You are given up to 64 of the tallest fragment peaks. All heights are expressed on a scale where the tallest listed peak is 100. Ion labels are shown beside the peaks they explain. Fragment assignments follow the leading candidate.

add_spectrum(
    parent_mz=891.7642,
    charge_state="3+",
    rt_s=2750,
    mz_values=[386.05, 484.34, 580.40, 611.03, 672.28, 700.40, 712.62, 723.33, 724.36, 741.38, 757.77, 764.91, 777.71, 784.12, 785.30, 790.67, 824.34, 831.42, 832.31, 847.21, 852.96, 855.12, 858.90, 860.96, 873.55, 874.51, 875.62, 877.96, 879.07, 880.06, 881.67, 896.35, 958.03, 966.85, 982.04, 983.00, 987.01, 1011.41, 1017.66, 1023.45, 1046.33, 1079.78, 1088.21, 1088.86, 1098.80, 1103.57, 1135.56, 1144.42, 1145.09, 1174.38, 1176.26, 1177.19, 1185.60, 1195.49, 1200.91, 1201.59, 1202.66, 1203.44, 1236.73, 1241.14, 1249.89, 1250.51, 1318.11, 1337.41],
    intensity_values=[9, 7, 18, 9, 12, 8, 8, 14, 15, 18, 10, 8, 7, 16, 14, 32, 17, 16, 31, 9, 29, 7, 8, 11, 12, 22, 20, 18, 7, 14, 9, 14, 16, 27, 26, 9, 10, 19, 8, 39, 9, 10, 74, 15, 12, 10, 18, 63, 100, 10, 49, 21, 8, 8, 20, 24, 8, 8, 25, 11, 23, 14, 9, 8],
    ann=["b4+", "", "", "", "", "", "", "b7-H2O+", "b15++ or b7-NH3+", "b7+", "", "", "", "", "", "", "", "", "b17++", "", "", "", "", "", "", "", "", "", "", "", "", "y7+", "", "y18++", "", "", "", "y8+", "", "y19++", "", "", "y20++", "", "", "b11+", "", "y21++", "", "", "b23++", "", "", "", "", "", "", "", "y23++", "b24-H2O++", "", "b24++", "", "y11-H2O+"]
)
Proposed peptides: {"SNAILEIHPGAGGTESQDWGSMLFR": "99%"}
PTMs: none | Elemental formula: C116H177N33O38S | Calculated monoisotopic mass: 2672.2653 Da | Precursor error: +2.0 ppm | Explained intensity: 38% | Backbone bonds with an ion: 10 of 24 | Protein: Peptide chain release factor 2 (prfB, A0A2T5IMI8) | Taxon: Trichococcus patagoniensis | Neutral mass: 2672.271 Da | Residues the ladder does not order: S1-N2, A3-I4, H8-A11, G12-Q17, W19-L23

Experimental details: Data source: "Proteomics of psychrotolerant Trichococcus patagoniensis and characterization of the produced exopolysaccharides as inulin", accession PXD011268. The origin of the sample is Trichococcus patagoniensis. Digested with trypsin. Run on LTQ Orbitrap, fragmented with CID. Fragment m/z values are accurate only to about 0.5.